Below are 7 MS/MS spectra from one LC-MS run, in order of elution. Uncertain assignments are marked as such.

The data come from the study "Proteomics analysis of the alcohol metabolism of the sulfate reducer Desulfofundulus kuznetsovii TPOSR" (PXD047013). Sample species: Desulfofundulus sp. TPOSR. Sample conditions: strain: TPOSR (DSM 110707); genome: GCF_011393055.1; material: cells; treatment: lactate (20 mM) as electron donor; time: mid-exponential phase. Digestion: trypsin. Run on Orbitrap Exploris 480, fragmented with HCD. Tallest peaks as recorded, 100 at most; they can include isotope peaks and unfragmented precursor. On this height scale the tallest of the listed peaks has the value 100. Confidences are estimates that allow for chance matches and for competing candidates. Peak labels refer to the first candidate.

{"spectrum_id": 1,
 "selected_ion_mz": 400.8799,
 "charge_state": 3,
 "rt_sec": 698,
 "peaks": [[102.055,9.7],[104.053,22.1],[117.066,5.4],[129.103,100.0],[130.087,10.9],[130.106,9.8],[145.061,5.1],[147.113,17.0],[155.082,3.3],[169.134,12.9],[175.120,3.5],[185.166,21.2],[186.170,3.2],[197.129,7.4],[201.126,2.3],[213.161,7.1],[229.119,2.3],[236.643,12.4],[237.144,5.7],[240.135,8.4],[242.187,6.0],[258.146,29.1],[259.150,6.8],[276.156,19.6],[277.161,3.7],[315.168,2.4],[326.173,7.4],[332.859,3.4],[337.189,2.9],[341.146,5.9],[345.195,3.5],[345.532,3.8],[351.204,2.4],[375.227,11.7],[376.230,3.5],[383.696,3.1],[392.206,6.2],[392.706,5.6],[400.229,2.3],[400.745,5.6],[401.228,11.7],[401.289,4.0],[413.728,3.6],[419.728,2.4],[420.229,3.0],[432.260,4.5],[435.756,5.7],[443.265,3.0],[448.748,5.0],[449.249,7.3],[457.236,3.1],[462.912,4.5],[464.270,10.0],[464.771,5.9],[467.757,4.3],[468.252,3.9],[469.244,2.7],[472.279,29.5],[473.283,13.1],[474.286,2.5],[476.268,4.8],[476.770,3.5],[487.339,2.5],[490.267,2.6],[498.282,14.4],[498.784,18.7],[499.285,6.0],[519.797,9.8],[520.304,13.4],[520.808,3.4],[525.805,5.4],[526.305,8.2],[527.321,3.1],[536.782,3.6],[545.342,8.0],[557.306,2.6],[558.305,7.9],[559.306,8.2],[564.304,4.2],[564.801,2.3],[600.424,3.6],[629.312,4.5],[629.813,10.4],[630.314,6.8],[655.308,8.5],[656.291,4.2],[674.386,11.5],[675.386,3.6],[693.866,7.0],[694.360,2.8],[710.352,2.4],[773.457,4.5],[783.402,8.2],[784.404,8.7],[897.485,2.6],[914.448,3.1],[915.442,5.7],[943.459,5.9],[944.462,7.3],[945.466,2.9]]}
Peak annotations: no assignments
What it could be: none found

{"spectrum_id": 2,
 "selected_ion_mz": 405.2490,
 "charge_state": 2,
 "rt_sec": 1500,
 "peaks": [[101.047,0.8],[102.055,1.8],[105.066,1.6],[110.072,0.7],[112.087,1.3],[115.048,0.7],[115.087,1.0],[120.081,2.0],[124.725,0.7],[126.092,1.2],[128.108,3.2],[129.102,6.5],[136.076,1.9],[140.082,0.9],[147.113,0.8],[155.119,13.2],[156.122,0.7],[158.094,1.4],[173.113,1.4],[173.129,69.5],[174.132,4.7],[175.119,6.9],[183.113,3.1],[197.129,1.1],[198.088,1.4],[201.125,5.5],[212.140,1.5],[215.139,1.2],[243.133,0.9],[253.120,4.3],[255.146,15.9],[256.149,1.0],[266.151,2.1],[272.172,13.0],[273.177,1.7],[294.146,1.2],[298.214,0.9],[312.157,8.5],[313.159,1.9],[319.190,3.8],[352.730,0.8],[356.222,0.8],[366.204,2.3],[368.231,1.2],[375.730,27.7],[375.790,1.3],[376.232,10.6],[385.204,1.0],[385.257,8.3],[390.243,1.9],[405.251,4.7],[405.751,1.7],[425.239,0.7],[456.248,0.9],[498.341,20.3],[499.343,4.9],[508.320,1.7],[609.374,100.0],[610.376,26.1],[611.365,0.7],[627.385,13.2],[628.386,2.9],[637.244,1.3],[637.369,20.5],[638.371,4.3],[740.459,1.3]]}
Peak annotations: 175.12 -> y1, 272.17 -> y2, 385.26 -> y3, 498.34 -> y4, 609.37 -> y5, 201.13 -> b2, 312.16 -> b3, 425.24 -> b4, 158.09 -> y1-NH3, 255.15 -> y2-NH3, 368.23 -> y3-NH3, 352.73 -> y6-H2O²⁺, 183.11 -> b2-H2O, 294.15 -> b3-H2O, 173.13 -> a2, 405.25 -> precursor²⁺, 112.09 -> Imm-R-NH3, 174.13 -> a2+i, 256.15 -> y2-NH3+i, 273.18 -> y2+i, 313.16 -> b3+i, 405.75 -> precursor²⁺+i, 499.34 -> y4+i, 610.38 -> y5+i
What it could be:
1. SIE[Dehydrated]LLPR (confidence 0.75)
2. S[Dehydrated]IELLPR (confidence 0.15)

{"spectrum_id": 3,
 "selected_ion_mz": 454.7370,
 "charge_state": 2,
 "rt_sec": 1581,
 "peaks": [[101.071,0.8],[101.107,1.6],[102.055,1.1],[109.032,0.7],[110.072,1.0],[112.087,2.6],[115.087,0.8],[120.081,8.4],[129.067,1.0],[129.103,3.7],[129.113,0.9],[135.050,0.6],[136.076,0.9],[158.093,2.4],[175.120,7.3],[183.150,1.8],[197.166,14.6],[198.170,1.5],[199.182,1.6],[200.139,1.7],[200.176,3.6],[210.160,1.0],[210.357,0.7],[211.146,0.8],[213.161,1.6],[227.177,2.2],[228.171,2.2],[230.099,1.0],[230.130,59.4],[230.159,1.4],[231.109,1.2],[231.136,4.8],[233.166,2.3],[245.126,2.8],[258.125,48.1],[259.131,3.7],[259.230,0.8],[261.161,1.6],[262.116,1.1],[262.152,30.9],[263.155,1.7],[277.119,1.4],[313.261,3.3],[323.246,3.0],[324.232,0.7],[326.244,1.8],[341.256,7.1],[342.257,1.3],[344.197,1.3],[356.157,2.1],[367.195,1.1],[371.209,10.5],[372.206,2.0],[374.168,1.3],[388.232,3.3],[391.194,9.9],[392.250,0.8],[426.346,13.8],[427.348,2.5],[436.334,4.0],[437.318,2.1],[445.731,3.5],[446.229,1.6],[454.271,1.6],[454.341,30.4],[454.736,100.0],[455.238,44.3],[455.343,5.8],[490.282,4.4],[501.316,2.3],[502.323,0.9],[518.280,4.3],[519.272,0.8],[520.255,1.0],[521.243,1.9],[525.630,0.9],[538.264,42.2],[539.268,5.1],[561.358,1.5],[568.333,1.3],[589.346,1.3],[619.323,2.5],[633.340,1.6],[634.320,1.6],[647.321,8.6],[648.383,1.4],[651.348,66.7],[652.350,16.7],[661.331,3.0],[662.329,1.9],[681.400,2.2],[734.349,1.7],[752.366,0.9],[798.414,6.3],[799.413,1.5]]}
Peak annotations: no assignments
What it could be: no confident match

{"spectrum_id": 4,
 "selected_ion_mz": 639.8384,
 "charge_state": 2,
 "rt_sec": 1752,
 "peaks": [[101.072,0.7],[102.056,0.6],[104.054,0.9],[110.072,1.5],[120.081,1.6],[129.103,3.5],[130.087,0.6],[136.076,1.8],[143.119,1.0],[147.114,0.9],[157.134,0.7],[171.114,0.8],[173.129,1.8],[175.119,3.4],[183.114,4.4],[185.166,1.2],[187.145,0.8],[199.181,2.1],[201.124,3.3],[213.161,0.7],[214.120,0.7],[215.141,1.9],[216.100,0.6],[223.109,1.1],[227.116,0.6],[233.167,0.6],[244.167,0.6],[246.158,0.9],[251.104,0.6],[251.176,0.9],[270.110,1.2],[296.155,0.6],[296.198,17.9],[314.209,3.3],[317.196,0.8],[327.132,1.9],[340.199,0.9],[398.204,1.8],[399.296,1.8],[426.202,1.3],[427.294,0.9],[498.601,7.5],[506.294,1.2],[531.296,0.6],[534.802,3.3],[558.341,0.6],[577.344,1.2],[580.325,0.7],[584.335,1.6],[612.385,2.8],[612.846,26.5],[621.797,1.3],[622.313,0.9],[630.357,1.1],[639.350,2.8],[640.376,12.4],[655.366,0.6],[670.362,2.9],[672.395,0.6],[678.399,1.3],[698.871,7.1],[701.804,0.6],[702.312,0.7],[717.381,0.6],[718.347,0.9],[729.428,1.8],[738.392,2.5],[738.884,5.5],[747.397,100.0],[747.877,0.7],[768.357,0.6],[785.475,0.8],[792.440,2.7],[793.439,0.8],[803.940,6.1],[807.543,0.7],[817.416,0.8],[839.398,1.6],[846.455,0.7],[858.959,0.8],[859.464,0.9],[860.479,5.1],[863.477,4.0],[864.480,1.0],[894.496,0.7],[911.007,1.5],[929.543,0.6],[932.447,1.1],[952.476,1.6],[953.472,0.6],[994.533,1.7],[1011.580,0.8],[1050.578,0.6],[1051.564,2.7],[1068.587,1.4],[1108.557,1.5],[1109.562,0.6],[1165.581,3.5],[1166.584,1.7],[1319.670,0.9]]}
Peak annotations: 175.12 -> y1, 246.16 -> y2, 317.20 -> y3, 577.34 -> y5, 678.40 -> y6, 792.44 -> y7, 863.48 -> y8, 1108.56 -> y11, 1165.58 -> y12, 171.11 -> b2, 846.46 -> y8-NH3, 143.12 -> a2, 104.05 -> Imm-M, 120.08 -> Imm-F, 793.44 -> y7+i, 864.48 -> y8+i, 1109.56 -> y11+i, 1166.58 -> y12+i
What it could be:
1. IGGGMANTFLAAR (confidence 0.90)
Formula: C55H91N17O16S
Theoretical neutral mass: 1277.6550 Da
Residues whose order the peaks leave open: G3-M5, F9-L10

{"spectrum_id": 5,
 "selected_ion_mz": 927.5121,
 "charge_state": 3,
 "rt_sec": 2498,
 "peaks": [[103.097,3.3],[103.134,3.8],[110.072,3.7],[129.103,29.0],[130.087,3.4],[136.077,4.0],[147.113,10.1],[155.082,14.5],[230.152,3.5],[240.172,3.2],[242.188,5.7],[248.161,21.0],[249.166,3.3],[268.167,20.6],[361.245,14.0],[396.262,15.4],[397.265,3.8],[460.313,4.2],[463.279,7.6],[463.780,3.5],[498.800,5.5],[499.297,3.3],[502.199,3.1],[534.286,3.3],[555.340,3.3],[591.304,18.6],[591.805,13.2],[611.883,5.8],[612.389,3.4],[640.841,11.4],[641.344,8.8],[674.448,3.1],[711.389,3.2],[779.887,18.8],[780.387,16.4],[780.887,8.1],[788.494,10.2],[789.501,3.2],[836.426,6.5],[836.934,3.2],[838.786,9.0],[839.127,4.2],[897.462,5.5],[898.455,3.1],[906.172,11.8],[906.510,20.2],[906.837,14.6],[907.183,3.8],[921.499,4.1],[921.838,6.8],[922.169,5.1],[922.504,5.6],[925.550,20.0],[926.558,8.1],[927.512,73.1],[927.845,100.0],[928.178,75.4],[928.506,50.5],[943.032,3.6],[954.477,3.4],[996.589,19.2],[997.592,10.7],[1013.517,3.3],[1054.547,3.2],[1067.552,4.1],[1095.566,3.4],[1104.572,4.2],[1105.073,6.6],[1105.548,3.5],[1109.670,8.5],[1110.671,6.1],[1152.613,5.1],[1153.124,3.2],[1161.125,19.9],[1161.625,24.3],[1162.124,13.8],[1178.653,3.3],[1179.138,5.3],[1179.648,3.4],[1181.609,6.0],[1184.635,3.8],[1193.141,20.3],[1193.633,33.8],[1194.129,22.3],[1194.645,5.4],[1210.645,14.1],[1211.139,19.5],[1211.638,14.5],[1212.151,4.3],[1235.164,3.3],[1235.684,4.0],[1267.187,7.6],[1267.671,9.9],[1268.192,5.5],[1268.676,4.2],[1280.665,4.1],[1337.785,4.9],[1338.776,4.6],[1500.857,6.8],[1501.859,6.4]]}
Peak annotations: 147.11 -> y1, 248.16 -> y2, 361.25 -> y3, 460.31 -> y4, 674.45 -> y6, 788.49 -> y7, 925.55 -> y8, 463.28 -> y8²⁺, 996.59 -> y9, 498.80 -> y9²⁺, 1109.67 -> y10, 555.34 -> y10²⁺, 611.88 -> y11²⁺, 1337.79 -> y12, 1500.86 -> y13, 1193.14 -> y22²⁺, 155.08 -> b2, 268.17 -> b3, 396.26 -> b4, 711.39 -> b7, 897.46 -> b9, 954.48 -> b10, 1067.55 -> b11, 534.29 -> b11²⁺, 1181.61 -> b12, 591.30 -> b12²⁺, 1280.67 -> b13, 640.84 -> b13²⁺, 779.89 -> b15²⁺, 836.43 -> b16²⁺, 1104.57 -> b21²⁺, 1161.13 -> b22²⁺, 1210.65 -> b23²⁺, 1267.19 -> b24²⁺, 129.10 -> y1-H2O, 130.09 -> y1-NH3, 230.15 -> y2-H2O, 1184.64 -> y22-NH3²⁺, 1095.57 -> b21-H2O²⁺, 1152.61 -> b22-NH3²⁺, 240.17 -> a3, 921.50 -> precursor-H2O³⁺, 927.51 -> precursor³⁺, 242.19 -> internal IK, 502.20 -> internal PMSAD, 110.07 -> Imm-H, 136.08 -> Imm-Y, 249.17 -> y2+i, 397.27 -> b4+i, 463.78 -> y8²⁺+i, 499.30 -> y9²⁺+i, 591.81 -> b12²⁺+i, 612.39 -> y11²⁺+i, 641.34 -> b13²⁺+i, 780.39 -> b15²⁺+i, 780.89 -> b15²⁺+2i, 789.50 -> y7+i, 836.93 -> b16²⁺+i, 921.84 -> precursor-H2O³⁺+i, 922.17 -> precursor-H2O³⁺+2i, 922.50 -> precursor-H2O³⁺+3i, 926.56 -> y8+i, 927.85 -> precursor³⁺+i, 928.18 -> precursor³⁺+2i, 928.51 -> precursor³⁺+3i, 997.59 -> y9+i, 1105.07 -> b21²⁺+i, 1110.67 -> y10+i, 1153.12 -> b22-NH3²⁺+i, 1161.63 -> b22²⁺+i, 1162.12 -> b22²⁺+2i, 1193.63 -> y22²⁺+i, 1194.13 -> y22²⁺+2i, 1211.14 -> b23²⁺+i, 1211.64 -> b23²⁺+2i, 1338.78 -> y12+i, 1501.86 -> y13+i
What it could be:
1. PGIKPMSADGLNVYDLLAHNTLVITK (confidence 0.99)
Formula: C125H206N32O37S
Theoretical neutral mass: 2779.4942 Da
Residues whose order the peaks leave open: P1-G2, P5-S7, A8-D9

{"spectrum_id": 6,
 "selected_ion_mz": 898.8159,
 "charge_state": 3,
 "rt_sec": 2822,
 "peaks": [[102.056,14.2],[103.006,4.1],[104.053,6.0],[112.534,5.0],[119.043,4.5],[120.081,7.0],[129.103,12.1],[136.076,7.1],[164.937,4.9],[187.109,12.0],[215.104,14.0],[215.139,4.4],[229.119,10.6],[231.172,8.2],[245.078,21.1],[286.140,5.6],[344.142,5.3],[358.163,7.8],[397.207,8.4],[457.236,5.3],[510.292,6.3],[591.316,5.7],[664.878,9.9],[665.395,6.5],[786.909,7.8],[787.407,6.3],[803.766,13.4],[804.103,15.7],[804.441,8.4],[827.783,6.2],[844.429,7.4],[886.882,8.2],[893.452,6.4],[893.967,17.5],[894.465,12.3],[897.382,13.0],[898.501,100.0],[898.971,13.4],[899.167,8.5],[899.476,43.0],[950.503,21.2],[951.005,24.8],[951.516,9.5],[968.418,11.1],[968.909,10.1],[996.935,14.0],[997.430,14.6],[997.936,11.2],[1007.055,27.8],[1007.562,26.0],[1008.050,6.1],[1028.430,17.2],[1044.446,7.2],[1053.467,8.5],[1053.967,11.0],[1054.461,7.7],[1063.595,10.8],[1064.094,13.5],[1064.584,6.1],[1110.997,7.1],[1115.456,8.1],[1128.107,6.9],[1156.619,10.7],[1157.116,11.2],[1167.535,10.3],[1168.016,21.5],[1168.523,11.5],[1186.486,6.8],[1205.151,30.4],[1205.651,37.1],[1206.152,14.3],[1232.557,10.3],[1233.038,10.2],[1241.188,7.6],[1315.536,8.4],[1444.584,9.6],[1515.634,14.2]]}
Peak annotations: 664.88 -> y12²⁺, 786.91 -> y14²⁺, 844.43 -> y15²⁺, 1007.06 -> y18²⁺, 1063.60 -> y19²⁺, 1128.11 -> y20²⁺, 1156.62 -> y21²⁺, 1205.15 -> y22²⁺, 803.77 -> y22³⁺, 215.10 -> b2, 286.14 -> b3, 187.11 -> a2, 358.16 -> internal IDE, 397.21 -> internal PGEI, 102.06 -> Imm-E, 104.05 -> Imm-M, 787.41 -> y14²⁺+i, 804.10 -> y22³⁺+i, 804.44 -> y22³⁺+2i, 1007.56 -> y18²⁺+i, 1064.09 -> y19²⁺+i, 1157.12 -> y21²⁺+i, 1205.65 -> y22²⁺+i, 1206.15 -> y22²⁺+2i
What it could be:
1. DVAPGEIVIIDES[Formyl]GLTSLQGMLPRR (confidence 0.35)

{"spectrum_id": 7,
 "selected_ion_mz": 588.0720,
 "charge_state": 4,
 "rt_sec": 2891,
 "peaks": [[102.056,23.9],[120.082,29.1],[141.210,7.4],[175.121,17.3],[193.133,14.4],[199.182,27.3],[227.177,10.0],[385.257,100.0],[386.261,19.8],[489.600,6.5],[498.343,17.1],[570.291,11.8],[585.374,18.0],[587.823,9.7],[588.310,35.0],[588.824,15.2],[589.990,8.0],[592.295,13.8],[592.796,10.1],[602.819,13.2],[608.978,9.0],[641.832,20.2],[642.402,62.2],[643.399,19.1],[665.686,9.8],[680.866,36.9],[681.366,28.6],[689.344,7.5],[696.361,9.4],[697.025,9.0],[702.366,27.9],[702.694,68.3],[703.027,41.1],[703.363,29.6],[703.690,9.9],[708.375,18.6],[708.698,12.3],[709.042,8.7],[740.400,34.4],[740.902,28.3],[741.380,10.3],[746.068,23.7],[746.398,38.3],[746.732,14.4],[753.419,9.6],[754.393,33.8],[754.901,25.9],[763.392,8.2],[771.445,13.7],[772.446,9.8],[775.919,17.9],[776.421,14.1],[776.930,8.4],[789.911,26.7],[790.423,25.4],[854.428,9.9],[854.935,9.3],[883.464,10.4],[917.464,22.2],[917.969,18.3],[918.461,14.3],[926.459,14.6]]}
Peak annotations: 175.12 -> y1, 385.26 -> y3, 193.13 -> y3²⁺, 498.34 -> y4, 585.37 -> y5, 642.40 -> y6, 771.45 -> y7, 665.69 -> y18³⁺, 708.38 -> y19³⁺, 746.07 -> y20³⁺, 227.18 -> b2, 602.82 -> b10²⁺, 680.87 -> b12²⁺, 754.39 -> b13²⁺, 789.91 -> b14²⁺, 854.43 -> b15²⁺, 926.46 -> b17²⁺, 753.42 -> y7-H2O, 917.46 -> b17-H2O²⁺, 199.18 -> a2, 102.06 -> Imm-E, 120.08 -> Imm-F, 386.26 -> y3+i, 681.37 -> b12²⁺+i, 746.40 -> y20³⁺+i, 746.73 -> y20³⁺+2i, 754.90 -> b13²⁺+i, 772.45 -> y7+i, 854.94 -> b15²⁺+i, 917.97 -> b17-H2O²⁺+i
What it could be:
1. LLQNKEVELVVGFAEGSLPLR with a potassium ion in place of a proton (+37.956 Da); the site is not settled (confidence 0.90)